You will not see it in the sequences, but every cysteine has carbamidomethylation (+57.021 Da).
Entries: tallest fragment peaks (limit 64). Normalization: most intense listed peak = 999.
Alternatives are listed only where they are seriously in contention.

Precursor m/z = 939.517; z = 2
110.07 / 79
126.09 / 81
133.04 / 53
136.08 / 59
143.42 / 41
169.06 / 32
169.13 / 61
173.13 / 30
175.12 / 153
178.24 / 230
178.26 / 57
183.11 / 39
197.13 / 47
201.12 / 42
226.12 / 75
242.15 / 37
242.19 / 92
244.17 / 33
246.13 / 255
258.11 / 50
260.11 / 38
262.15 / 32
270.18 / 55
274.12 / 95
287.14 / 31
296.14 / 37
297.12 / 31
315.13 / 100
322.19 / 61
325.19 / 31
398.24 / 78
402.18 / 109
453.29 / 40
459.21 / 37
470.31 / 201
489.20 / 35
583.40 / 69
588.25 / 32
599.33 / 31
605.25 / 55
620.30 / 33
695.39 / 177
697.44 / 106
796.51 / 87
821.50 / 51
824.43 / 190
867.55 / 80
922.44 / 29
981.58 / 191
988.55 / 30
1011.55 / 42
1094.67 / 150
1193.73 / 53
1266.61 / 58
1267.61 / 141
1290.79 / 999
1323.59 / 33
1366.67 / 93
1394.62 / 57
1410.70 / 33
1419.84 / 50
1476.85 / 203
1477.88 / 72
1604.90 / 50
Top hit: CLQGEPVLNAVNIPVVR, probability 99%
Mods: only the fixed ones | Formula: C82H140N24O24S | Calculated mass: 1877.0193 Da | Cleavages seen: 13 of 16 | Observed mass: 1877.019 Da
Peak assignments:
133.04 → a1
169.13 → PV-CO internal
175.12 → y1
197.13 → PV internal
242.15 → LQ internal
246.13 → a2
274.12 → b2
297.12 → QGE-H2O internal
315.13 → QGE internal
325.19 → NIP internal
398.24 → VLNA internal
402.18 → b3
453.29 → y4-NH3
459.21 → b4
470.31 → y4
583.40 → y5
588.25 → b5
697.44 → y6
796.51 → y7
867.55 → y8
981.58 → y9
1094.67 → y10
1193.73 → y11
1290.79 → y12
1419.84 → y13
1476.85 → y14
1604.90 → y15

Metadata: Organism of origin: Moorella thermoacetica ATCC 39073. Conditions of this sample: strain: ATCC 39073. The peptides result from digestion with trypsin. MS2 spectra: HCD, acquired on Orbitrap Fusion Lumos.